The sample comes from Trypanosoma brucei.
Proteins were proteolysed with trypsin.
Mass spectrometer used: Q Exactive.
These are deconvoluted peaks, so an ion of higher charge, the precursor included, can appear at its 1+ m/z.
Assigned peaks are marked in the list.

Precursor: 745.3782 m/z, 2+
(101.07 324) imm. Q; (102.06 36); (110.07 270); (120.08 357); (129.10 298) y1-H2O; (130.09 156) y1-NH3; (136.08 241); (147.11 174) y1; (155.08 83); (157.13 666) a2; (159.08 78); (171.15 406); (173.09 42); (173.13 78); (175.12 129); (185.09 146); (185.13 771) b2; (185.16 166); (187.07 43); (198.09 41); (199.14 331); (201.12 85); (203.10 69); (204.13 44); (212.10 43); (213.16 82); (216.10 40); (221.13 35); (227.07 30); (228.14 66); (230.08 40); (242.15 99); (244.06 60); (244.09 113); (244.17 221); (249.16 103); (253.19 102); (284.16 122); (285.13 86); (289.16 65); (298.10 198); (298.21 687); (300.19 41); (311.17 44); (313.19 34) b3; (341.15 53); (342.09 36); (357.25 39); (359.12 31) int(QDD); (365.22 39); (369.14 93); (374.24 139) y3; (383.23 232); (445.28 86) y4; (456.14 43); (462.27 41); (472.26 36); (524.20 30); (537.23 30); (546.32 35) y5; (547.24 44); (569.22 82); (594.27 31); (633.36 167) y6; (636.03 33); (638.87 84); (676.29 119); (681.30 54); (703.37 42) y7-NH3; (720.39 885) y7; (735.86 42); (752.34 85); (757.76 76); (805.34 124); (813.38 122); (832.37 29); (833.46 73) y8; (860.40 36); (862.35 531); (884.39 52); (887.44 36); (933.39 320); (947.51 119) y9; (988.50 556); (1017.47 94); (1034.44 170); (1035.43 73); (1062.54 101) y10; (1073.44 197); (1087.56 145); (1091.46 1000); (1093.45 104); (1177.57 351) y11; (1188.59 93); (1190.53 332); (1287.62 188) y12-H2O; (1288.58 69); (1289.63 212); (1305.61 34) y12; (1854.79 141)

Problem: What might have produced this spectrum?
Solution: ALQDDNISSTANLK [0.99]

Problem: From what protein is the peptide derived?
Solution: CS domain-containing protein (Tb11.01.3290, Q383D2), residues 352 to 365.

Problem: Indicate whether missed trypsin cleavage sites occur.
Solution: Count: 0.

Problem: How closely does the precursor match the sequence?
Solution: Compared with the calculated m/z (745.3783), the error amounts to -0.1 ppm.

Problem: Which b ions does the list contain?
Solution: b2 and b3.